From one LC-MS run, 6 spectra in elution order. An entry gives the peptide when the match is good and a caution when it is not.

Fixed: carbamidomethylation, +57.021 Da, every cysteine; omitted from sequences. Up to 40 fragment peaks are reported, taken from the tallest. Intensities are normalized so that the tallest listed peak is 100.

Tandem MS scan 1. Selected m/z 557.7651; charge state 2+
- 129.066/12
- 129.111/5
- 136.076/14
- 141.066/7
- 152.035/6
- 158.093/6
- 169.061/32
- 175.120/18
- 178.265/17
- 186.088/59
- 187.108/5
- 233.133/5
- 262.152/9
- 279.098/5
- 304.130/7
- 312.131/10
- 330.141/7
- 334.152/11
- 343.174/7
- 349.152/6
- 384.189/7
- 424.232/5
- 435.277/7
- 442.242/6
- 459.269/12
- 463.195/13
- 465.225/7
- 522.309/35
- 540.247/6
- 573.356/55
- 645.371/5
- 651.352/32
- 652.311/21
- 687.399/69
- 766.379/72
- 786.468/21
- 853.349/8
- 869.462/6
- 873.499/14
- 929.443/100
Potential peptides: no reliable match

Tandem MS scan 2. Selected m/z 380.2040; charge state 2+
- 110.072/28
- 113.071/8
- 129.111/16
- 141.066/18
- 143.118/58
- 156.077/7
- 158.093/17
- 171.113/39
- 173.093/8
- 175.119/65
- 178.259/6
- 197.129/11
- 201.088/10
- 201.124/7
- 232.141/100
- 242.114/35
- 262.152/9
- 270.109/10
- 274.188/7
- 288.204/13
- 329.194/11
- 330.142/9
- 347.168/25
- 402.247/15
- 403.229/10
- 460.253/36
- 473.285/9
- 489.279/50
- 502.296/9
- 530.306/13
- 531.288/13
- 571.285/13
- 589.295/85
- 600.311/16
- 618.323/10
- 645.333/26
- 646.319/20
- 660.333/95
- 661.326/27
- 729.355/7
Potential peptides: {"VAEIDGR": 0.50, "VAELDGR": 0.50}
The sequence fits with Ile and with Leu.
Peak annotations, taking the likeliest candidate: 175.12 [y1] | 232.14 [y2] | 347.17 [y3] | 460.25 [y4] | 589.30 [y5] | 660.33 [y6] | 171.11 [b2] | 158.09 [y1-17] | 330.14 [y3-17] | 571.29 [y5-18] | 143.12 [a2] | 173.09 [int(AE-28)] | 201.09 [int(AE)]

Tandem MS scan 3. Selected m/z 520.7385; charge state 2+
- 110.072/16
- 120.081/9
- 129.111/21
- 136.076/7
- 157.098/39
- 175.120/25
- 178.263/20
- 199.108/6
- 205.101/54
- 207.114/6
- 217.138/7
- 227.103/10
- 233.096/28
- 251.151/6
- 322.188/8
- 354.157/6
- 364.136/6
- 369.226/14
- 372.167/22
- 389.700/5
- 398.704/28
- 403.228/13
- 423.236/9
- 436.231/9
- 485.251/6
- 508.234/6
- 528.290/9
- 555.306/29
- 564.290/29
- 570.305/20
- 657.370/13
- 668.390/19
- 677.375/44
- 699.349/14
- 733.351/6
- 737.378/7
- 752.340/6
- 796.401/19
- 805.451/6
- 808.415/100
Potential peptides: {"EDPEFTFR": 0.98}
Peak annotations: 175.12 [y1] | 322.19 [y2] | 423.24 [y3] | 570.31 [y4] | 699.35 [y5] | 796.40 [y6] | 398.70 [y6^2] | 389.70 [y6-18^2] | 120.08 [immonium F]
Probably mixed in: SFHIWPPR, 2+, precursor 520.28. Ions: 369.23 [y3] | 372.17 [b3] | 485.25 [b4] | 555.31 [y4] | 668.39 [y5] | 805.45 [y6]

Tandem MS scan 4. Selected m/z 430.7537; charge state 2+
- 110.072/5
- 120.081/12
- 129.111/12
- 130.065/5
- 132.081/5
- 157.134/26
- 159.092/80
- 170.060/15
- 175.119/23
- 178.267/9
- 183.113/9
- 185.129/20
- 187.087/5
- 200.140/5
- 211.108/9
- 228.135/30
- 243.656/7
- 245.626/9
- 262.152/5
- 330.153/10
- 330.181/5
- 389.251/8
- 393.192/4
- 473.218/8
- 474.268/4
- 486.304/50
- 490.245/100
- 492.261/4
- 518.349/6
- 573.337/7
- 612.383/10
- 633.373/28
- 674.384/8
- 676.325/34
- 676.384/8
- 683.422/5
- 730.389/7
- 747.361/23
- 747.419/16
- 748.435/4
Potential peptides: {"LNFPITR": 0.90}
Peak annotations: 175.12 [y1] | 389.25 [y3] | 486.30 [y4] | 243.66 [y4^2] | 633.37 [y5] | 747.42 [y6] | 228.14 [b2] | 730.39 [y6-17] | 211.11 [b2-17] | 200.14 [a2] | 120.08 [immonium F]

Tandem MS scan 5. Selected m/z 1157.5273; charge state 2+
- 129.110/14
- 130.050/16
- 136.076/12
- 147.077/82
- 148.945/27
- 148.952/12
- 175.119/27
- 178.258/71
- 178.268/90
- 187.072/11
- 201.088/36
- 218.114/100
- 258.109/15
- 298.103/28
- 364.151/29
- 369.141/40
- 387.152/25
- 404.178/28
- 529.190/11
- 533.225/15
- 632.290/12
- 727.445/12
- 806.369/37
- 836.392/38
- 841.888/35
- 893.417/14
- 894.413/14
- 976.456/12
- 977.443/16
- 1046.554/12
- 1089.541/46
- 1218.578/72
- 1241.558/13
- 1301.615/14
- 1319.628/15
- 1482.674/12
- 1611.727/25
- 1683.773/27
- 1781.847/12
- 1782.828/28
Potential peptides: {"IGAEAEQHGPVETYEAVEGEAQ": 0.99}
Peak annotations: 147.08 [y1] | 218.11 [y2] | 404.18 [y4] | 533.23 [y5] | 632.29 [y6] | 836.39 [b8] | 893.42 [b9] | 1089.54 [b11] | 1218.58 [b12] | 1319.63 [b13] | 1611.73 [b15] | 806.37 [b15^2] | 841.89 [b16^2] | 1781.85 [b17] | 130.05 [y1-17] | 201.09 [y2-17] | 387.15 [y4-17] | 1301.62 [b13-18] | 187.07 [int(EG)] | 258.11 [int(EQ)] | 364.15 [int(YEA)] | 136.08 [immonium Y] | 894.41 [b9+i]

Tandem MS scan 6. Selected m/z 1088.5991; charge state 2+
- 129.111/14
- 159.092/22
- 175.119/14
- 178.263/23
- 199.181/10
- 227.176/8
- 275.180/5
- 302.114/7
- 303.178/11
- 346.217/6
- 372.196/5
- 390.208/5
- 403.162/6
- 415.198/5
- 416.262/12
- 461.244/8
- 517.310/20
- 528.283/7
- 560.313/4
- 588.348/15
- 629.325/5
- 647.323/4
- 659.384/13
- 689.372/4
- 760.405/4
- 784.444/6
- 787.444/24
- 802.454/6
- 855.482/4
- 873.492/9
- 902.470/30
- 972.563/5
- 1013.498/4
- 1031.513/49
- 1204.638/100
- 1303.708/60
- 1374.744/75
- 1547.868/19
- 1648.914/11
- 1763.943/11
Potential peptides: none found

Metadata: This sample is of Rhizobium etli CFN 42 origin. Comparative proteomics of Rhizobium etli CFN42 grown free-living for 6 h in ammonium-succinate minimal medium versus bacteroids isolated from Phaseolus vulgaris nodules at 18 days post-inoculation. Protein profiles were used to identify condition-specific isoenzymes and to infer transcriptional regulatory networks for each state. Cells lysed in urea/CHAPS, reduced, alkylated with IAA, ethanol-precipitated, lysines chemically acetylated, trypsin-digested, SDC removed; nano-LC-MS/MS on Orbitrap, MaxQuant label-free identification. Recorded for this sample: strain: CFN42; material: free-living cells; setting: free-living culture; time: 6 h growth; medium: minimal medium with ammonium chloride and succinate. Proteins were subjected to digestion with trypsin. Instrument: LTQ (fragmentation by HCD).